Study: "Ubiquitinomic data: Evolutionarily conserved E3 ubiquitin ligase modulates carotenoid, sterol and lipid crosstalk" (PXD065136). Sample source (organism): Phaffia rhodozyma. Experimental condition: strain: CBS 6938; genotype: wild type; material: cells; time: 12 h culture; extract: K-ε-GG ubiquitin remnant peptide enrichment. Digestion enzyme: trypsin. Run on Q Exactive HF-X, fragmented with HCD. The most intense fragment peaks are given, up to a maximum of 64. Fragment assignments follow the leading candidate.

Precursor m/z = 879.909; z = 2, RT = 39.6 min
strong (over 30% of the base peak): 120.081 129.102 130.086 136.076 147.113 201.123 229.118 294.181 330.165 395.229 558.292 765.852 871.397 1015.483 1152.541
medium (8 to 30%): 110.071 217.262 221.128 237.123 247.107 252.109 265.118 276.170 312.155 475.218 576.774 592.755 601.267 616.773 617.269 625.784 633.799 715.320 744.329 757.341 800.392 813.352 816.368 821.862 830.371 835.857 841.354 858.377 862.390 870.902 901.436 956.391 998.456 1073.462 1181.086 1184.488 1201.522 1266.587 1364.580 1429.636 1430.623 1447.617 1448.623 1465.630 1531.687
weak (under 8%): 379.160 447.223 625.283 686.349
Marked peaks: 147.113 is y1+ +K; 294.181 is y2+ +F; 395.229 is y3+ +T; 558.292 is y4+ +Y; 686.349 is y5+ +Q; 800.392 is y6+ +N; 901.436 is y7+ +T; 1015.483 is y8+ +N; 1152.541 is y9+ +H; 576.774 is y9++; 1266.587 is y10+ +N; 633.799 is y10++; 1429.636 is y11+ +Y; 715.320 is y11++; 765.852 is y12++ +T; 830.371 is y13++ +E; 229.118 is b2+ +VE; 330.165 is b3+ +T; 744.329 is b6+ +YNH; 858.377 is b7+ +N; 1073.462 is b9+ +TN; 1201.522 is b10+ +Q; 601.267 is b10++; 1364.580 is b11+ +Y; 1465.630 is b12+ +T; 129.102 is y1-H2O+; 130.086 is y1-NH3+; 276.170 is y2-H2O+; 998.456 is y8-NH3+; 625.283 is y10-NH3++; 757.341 is y12-NH3++; 821.862 is y13-NH3++; 312.155 is b3-H2O+; 475.218 is b4-H2O+; 841.354 is b7-NH3+; 1184.488 is b10-NH3+; 592.755 is b10-NH3++; 1447.617 is b12-H2O+; 201.123 is a2+; 870.902 is p-H2O++; 871.397 is p-NH3++; 237.123 is internal TY-CO; 247.107 is internal TY-H2O; 252.109 is internal NH; 265.118 is internal TY; 379.160 is internal TYN; 110.071 is imm H; 120.081 is imm F; 136.076 is imm Y; 625.784 is y10-NH3++ M+1; 1448.623 is b12-H2O+ M+1
Proposed peptide: VETYNHNTNQYTFK (confident)
Mods: none
Calculated monoisotopic mass: 1757.8009 Da
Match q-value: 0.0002
Measured neutral mass: 1757.803 Da